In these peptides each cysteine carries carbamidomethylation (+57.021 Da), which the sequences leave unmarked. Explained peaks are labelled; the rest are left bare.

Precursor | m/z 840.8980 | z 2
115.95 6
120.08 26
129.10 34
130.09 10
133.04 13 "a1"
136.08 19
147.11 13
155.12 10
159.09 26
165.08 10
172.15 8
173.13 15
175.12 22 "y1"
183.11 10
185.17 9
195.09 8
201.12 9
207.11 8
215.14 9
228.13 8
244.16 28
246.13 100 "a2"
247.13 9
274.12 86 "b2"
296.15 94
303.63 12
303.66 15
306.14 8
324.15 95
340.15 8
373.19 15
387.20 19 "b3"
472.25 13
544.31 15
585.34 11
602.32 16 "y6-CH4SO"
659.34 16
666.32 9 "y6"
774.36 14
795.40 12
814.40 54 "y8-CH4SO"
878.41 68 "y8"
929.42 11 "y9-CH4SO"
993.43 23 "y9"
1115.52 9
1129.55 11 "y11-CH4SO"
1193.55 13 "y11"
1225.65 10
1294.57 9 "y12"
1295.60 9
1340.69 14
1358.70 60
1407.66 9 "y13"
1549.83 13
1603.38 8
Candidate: CILTTVDPDTGVM[Oxidation]SR
Confidence in the match: confident
Modified residues: oxidation on M13
Molecular formula: C68H117N19O26S2
Intensity explained: 39%
Cleavages seen: 7 of 14
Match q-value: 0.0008
From protein: Mitochondrial amidoxime-reducing component 1 (MTARC1, Q5VT66)
Residues: 273-287
Observed mass: 1679.781 Da

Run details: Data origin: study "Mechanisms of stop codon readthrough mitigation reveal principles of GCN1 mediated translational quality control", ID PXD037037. Species in the dataset: Caenorhabditis elegans and Homo sapiens. Protein digestion was performed with trypsin. MS instrument: Q Exactive HF | fragmentation: HCD.